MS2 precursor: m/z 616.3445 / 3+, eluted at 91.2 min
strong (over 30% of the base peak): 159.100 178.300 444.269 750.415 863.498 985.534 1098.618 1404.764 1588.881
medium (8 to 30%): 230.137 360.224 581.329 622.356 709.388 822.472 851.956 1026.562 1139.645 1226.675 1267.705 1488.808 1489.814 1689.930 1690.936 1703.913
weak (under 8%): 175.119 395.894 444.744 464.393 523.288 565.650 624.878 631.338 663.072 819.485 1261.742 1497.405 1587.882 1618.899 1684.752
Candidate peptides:
1. KDVYVQLYLQHLTAR, 0.99
PTMs: none
Chemical formula: C85H135N23O23
Calculated monoisotopic mass: 1846.0101 Da
Bonds covered: 13 of 14
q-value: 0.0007
Protein: Lamina-associated polypeptide 2, isoform alpha (TMPO, P42166)
Order taken from the database: L12-T13
Peak identities: 175.119: y1+, 159.100: z1+, 230.137: z2+, 444.269: z4+, 581.329: z5+, 709.388: z6+, 822.472: z7+, 985.534: z8+, 1098.618: z9+, 1226.675: z10+, 1488.808: z12+, 1587.882: z13+, 851.956: z14++, 360.224: c3+, 523.288: c4+, 622.356: c5+, 750.415: c6+, 863.498: c7+, 1026.562: c8+, 1139.645: c9+, 1267.705: c10+, 1404.764: c11+, 1618.899: c13+, 1689.930: c14+, 1489.814: z12+H+, 1588.881: z13+H+, 1703.913: z14+H+, 1690.936: c14+ iso1

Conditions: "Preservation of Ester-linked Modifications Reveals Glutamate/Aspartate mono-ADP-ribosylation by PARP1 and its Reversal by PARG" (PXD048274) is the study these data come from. Species: Homo sapiens. Sample details: strain: U2OS; material: cells; genotype: HPF1 knockout; treatment: hydrogen peroxide; dose: 2 mM; time: 10 min; extract: whole cell lysate, mono-ADP-ribose peptide enrichment. Proteolytic enzyme: trypsin. The instrument was Orbitrap Fusion Lumos, and the fragmentation method was ETD.